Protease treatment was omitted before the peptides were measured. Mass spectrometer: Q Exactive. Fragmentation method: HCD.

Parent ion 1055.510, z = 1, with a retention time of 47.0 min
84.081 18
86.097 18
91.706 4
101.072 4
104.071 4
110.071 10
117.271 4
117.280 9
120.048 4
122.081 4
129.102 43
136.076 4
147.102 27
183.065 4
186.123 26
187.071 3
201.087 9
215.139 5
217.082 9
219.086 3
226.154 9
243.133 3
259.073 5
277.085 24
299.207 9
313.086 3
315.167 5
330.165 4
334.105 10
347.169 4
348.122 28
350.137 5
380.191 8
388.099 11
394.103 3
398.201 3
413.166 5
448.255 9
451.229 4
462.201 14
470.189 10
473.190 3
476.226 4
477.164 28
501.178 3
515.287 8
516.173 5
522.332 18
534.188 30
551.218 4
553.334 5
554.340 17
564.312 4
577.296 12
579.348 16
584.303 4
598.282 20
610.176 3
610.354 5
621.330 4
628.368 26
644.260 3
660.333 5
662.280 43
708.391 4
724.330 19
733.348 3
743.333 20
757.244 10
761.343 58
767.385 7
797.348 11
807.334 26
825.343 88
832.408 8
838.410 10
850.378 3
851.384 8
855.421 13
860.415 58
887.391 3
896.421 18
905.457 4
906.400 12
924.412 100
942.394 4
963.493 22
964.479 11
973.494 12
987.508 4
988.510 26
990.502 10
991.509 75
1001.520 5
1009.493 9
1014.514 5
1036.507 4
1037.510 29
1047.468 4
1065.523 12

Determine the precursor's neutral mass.
1054.503 Da, i.e. (m/z − 1.00728) × 1.

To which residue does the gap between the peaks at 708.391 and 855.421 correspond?
Observed difference: 147.030. Matching residue: methionine (M) with oxidation. Residue mass: 147.035.

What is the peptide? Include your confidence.
AEM(ox)EGKYVI
Confidence: near certain, 99%

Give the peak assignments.
522.332 (y4) | 579.348 (y5) | 708.391 (y6) | 855.421 (y7) | 201.087 (b2) | 348.122 (b3) | 477.164 (b4) | 534.188 (b5) | 662.280 (b6) | 825.343 (b7) | 924.412 (b8) | 413.166 (b4-CH4SO) | 470.189 (b5-CH4SO) | 516.173 (b5-H2O) | 598.282 (b6-CH4SO) | 761.343 (b7-CH4SO) | 807.334 (b7-H2O) | 860.415 (b8-CH4SO) | 906.400 (b8-H2O) | 797.348 (a7) | 896.421 (a8) | 991.509 (p-CH4SO) | 315.167 (int EGK) | 334.105 (int M(ox)EG) | 448.255 (int GKYV) | 462.201 (int M(ox)EGK) | 84.081 (imm K-NH3) | 86.097 (imm L/I) | 136.076 (imm Y)